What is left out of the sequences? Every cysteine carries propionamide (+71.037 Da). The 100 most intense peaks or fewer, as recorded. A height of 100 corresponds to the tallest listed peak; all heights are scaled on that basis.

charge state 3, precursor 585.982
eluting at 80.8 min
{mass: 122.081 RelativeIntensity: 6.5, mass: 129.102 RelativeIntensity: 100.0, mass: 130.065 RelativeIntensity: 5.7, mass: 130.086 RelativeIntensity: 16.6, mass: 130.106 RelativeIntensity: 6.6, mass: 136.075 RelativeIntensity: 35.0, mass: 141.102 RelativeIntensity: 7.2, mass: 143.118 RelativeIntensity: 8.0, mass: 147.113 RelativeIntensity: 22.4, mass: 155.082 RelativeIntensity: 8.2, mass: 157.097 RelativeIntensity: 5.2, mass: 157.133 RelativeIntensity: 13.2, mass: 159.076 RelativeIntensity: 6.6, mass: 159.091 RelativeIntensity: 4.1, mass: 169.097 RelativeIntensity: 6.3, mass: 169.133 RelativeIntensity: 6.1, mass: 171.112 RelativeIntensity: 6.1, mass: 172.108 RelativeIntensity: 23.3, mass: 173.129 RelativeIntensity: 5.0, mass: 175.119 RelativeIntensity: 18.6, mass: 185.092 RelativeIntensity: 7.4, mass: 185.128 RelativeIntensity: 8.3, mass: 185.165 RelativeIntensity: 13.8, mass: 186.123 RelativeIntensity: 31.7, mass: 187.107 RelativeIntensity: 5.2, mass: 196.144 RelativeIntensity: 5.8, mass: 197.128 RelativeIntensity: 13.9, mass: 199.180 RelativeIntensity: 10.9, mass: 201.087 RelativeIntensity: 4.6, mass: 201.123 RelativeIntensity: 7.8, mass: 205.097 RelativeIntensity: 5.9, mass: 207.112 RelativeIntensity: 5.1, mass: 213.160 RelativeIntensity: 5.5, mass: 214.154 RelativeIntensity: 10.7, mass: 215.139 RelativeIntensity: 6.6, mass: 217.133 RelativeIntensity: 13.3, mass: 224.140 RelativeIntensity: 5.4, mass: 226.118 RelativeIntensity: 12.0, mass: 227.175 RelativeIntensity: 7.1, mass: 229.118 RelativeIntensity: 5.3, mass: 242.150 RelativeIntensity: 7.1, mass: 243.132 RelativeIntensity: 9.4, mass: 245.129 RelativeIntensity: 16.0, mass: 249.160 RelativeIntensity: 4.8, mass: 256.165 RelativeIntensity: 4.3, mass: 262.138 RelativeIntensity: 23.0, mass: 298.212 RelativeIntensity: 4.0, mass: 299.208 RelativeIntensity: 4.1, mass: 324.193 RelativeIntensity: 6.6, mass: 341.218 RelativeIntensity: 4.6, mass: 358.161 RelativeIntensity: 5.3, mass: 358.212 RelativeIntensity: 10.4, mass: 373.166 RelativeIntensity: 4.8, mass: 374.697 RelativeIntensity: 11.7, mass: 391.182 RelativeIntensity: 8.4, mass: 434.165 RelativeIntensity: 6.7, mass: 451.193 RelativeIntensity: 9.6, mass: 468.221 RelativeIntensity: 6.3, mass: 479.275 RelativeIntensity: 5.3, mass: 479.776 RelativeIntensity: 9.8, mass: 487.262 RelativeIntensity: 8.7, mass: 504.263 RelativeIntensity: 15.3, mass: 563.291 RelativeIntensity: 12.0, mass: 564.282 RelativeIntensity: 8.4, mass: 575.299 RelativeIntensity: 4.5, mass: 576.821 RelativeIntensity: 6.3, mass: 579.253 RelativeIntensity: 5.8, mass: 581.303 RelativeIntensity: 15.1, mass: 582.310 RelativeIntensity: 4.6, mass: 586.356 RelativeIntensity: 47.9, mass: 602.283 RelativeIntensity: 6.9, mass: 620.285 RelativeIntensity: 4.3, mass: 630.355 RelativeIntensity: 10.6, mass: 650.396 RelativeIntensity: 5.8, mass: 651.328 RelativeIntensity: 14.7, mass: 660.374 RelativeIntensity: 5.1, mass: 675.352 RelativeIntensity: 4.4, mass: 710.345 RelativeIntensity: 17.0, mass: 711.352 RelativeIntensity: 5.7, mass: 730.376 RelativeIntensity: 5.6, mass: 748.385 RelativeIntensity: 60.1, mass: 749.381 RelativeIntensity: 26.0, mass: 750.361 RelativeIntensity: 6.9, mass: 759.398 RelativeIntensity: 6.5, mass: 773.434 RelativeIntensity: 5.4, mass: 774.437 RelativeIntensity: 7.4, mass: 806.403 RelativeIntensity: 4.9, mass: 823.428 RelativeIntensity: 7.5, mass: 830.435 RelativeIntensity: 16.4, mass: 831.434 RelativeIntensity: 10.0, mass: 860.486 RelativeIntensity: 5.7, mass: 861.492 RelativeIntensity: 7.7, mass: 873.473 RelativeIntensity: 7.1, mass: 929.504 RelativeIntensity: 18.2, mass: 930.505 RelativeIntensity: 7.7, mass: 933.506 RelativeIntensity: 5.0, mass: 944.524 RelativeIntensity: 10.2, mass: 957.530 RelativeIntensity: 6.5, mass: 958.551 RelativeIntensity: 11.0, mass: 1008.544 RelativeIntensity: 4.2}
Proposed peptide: (-17.03)-QNNKLELGKPFLEDK
Estimated probability: 0.99
Modified residues: cyclisation to pyroglutamate on the N-terminus
Bonds covered: 10 of 14
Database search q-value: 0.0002
Precursor neutral mass: 1754.924 Da
Order taken from the database: Q1-K4, G8-K9
Marked peaks:
y(1)-18 129.102
y(1)-17 130.086
y(1)-18 13C 130.106
y(1) 147.113
y(2) 262.138
internal LGK 299.208
internal LED 358.161
internal PFL 358.212
y(6)^2 374.697
y(3) 391.182
b(4)-17 451.193
b(4) 468.221
y(4) 504.263
b(5)-18 563.291
b(5)-17 564.282
b(5) 581.303
b(5) 13C 582.310
internal PFLED 602.283
y(5) 651.328
b(6) 710.345
b(6) 13C 711.352
y(6)-18 730.376
y(6) 748.385
b(7)-17 806.403
b(7) 823.428
y(8) 933.506
b(9) 1008.544

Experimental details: The study isolates and characterises a virophage (PgVV-14T) that co-infects the alga Phaeocystis globosa together with the giant virus PgV-14T. Proteomics was done on purified viral particles, a virophage-only lysate, and infected versus control cells at early, middle and late infection (4, 6 and 8 h). Recorded for this sample: method: Q Exactive HF. The digest was prepared with trypsin. Fragmentation: HCD.